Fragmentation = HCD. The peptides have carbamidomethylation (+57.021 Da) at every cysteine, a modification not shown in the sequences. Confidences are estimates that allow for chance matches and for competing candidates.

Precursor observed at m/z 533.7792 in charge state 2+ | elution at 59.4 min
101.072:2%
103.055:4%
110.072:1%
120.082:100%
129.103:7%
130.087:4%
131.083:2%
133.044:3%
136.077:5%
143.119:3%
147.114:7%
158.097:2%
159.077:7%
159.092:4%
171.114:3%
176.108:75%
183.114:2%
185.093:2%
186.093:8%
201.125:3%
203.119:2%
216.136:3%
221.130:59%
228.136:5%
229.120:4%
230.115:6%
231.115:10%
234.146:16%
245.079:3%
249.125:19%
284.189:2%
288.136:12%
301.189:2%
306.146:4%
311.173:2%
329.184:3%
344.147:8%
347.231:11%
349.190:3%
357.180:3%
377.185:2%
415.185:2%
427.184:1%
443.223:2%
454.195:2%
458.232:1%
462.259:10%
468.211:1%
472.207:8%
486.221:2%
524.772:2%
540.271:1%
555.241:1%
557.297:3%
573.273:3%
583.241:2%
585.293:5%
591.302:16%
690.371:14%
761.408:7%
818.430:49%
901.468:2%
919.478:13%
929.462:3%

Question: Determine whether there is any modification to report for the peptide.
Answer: None.

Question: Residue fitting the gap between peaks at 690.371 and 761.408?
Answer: Subtraction gives 71.037, which matches the residue mass of alanine (A) (71.037).

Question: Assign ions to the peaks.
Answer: 147.114 y1, 234.146 y2, 347.231 y3, 462.259 y4, 591.302 y5, 690.371 y6, 761.408 y7, 818.430 y8, 919.478 y9, 249.125 b2, 306.146 b3, 377.185 b4, 129.103 y1-H2O, 130.087 y1-NH3, 216.136 y2-H2O, 901.468 y9-H2O, 231.115 b2-H2O, 288.136 b3-H2O, 221.130 a2, 349.190 a4, 524.772 prec-H2O++, 131.083 int TG-CO, 143.119 int AV-CO, 159.077 int TG, 171.114 int AV, 183.114 int IS-H2O, 201.125 int IS, 228.136 int GAV, 229.120 int VE, 230.115 int TGA, 245.079 int ED, 329.184 int TGAV, 344.147 int VED, 357.180 int GAVE, 415.185 int AVED, 120.082 imm F

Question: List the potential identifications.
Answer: FTGAVEDISK (confident, 99%)

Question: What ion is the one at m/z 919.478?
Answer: The signal at m/z 919.478 corresponds to y9, namely the last 9 residues (TGAVEDISK), charge 1+.

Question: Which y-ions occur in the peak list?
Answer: y1, y2, y3, y4, y5, y6, y7, y8 and y9.

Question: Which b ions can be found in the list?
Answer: b2, b3 and b4.

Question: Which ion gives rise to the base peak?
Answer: m/z 120.082 represents imm F, namely the immonium ion of phenylalanine.